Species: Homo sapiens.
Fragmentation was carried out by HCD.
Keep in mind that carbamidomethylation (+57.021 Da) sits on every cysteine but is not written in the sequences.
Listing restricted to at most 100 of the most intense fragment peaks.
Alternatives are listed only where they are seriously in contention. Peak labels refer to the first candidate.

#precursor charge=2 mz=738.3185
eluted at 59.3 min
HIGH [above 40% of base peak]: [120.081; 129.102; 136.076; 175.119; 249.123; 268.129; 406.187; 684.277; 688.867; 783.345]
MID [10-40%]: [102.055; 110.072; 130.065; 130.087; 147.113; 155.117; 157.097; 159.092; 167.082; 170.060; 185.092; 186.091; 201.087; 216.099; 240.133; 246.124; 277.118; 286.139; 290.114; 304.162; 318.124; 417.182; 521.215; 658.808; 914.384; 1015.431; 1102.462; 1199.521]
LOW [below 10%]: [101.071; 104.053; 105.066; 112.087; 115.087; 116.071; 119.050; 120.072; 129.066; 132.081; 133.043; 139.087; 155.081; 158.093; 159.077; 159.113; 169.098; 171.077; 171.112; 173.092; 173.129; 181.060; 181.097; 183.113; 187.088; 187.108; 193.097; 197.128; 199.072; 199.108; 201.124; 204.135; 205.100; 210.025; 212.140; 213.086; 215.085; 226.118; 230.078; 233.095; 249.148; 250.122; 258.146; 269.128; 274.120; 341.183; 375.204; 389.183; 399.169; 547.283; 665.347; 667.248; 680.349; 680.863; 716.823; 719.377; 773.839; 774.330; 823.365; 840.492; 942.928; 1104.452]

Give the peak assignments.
{"175.119": "y1", "406.187": "y3", "521.215": "y4", "684.277": "y5", "783.345": "y6", "914.384": "y7", "1015.431": "y8", "1102.462": "y9", "1199.521": "y10", "277.118": "b2", "158.093": "y1-NH3", "318.124": "y2-NH3", "667.248": "y5-NH3", "249.123": "a2", "157.097": "PS-CO internal", "167.082": "PS-H2O internal", "185.092": "PS internal", "205.100": "TM-CO internal", "215.085": "TM-H2O internal", "233.095": "TM internal", "268.129": "PST-H2O internal", "286.139": "PST internal", "417.182": "PSTM internal", "102.055": "immonium E", "104.053": "immonium M", "112.087": "immonium R-NH3", "120.081": "immonium F", "133.043": "immonium C(cam)", "136.076": "immonium Y"}

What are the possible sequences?
FEPSTMVYDACR - very strong, 99%

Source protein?
Talin-1 (TLN1, Q9Y490), residues 19 to 30.